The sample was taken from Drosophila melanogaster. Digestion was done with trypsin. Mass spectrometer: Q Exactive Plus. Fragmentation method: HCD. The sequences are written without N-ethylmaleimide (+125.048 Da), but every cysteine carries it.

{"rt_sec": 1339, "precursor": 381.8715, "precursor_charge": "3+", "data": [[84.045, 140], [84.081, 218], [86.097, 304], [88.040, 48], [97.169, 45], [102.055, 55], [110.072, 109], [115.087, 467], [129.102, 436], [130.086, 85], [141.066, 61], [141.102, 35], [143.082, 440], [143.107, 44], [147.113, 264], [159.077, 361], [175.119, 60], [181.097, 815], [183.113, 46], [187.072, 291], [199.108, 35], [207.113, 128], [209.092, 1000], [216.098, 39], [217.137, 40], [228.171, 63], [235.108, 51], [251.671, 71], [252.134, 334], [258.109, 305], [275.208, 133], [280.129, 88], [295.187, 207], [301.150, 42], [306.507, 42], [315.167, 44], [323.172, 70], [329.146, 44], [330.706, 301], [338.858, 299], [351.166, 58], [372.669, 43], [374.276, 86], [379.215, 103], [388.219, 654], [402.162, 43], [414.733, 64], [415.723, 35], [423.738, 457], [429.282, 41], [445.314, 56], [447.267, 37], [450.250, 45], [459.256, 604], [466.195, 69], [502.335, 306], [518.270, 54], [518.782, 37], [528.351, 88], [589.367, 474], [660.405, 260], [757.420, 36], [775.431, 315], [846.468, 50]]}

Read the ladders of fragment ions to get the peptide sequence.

The 3+ precursor at m/z 381.8715 corresponds to a neutral mass of 1142.593 Da.

y-ion series, C-terminus onward, starting at 19.018 (water plus a proton):
y1 147.113: +128.095 = K
y2 275.208: +128.095 = K
y3 374.276: +99.068 = V
y4 445.314: +71.038 = A
y5 502.335: +57.021 = G
y6 589.367: +87.032 = S
y7 660.405: +71.038 = A
y8 775.431: +115.026 = D
y9 846.468: +71.037 = A
MH+ - last y ion: 297.13 = an unresolved gap

Reading, N- to C-terminus: (297.13 Da)ADASGAVKK (unresolved stretches are given as masses).

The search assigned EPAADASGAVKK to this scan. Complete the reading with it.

The gap of 297.13 is EPA, calculated 297.132.
Its calculated mass is 1142.593 Da, and the precursor gives 1142.593.

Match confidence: firm
Fragment annotation: 84.05 [immonium E-H2O] | 84.08 [immonium K-NH3] | 88.04 [immonium D] | 102.06 [a1] | 115.09 [int(AA-CO)] | 129.10 [y1-H2O] | 130.09 [y1-NH3] | 141.07 [int(AS-H2O)] | 143.08 [int(AA)] | 147.11 [y1] | 159.08 [int(AS)] | 187.07 [int(AD)] | 199.11 [a2] | 209.09 [b2-H2O] | 216.10 [int(ASG)] | 228.17 [int(VK)] | 251.67 [y5++] | 258.11 [int(AAD)] | 275.21 [y2] | 280.13 [b3-H2O] | 295.19 [y6++] | 306.51 [y10+++] | 315.17 [int(SGAV)] | 329.15 [int(AADA)] | 330.71 [y7++] | 338.86 [y11+++] | 351.17 [b4-H2O] | 374.28 [y3] | 379.22 [y8-H2O++] | 388.22 [y8++] | 414.73 [y9-H2O++] | 423.74 [y9++] | 445.31 [y4] | 450.25 [y10-H2O++] | 459.26 [y10++] | 466.20 [b5-H2O] | 502.34 [y5] | 589.37 [y6] | 660.41 [y7] | 757.42 [y8-H2O] | 775.43 [y8] | 846.47 [y9]